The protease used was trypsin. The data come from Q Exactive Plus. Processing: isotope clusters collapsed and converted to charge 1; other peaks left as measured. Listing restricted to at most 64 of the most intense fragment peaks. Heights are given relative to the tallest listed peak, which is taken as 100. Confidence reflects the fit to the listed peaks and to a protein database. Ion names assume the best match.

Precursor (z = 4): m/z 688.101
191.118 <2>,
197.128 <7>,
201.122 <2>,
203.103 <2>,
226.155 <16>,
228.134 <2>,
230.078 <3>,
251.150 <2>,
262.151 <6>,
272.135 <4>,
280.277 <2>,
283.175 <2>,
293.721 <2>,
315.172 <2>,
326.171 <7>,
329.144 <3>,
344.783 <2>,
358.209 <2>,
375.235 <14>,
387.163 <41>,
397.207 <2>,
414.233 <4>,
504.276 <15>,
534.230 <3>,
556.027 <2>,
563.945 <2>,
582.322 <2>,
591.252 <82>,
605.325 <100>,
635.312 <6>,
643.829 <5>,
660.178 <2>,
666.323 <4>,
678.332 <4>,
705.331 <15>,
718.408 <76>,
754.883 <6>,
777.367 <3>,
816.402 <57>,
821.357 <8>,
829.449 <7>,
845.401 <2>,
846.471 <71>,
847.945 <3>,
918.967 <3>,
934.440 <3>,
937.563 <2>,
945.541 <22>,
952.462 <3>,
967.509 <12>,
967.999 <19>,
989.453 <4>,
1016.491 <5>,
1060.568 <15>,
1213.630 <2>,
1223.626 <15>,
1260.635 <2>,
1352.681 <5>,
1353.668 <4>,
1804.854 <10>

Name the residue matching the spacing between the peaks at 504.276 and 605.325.
Gap: 101.049 | Match: threonine (T) | Residue mass: 101.048

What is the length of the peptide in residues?
24 residues in total.

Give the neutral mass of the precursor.
That works out to 2748.375 Da: (m/z − 1.00728) × 4.

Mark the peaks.
- 262.15: y2
- 375.24: y3
- 504.28: y4
- 605.33: y5
- 718.41: y6
- 846.47: y7
- 945.54: y8
- 1060.57: y9
- 1223.63: y10
- 918.97: y16 2+
- 272.14: b2
- 387.16: b3
- 534.23: b4
- 591.25: b5
- 816.40: b7
- 635.31: b12 2+
- 563.95: b15 3+
- 1804.85: b16
- 952.46: b17 2+
- 1016.49: b18 2+
- 358.21: y3-NH3
- 829.45: y7-NH3
- 754.88: b14-H2O 2+
- 197.13: internal-PV
- 201.12: internal-IS
- 226.16: internal-PK
- 228.13: internal-VQ
- 283.18: internal-GPK
- 326.17: internal-PVE
- 397.21: internal-PVEA
- 582.32: internal-PVEAGK

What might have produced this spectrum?
- RDN[+0.9840]FGPKPVEAGKEYDVQITEISR: 0.99

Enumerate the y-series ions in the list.
y2, y3, y4, y5, y6, y7, y8, y9, y10 and y16.

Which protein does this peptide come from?
TRAM domain-containing protein (NVIE_003690, A0A060HGU0), residues 11 to 34.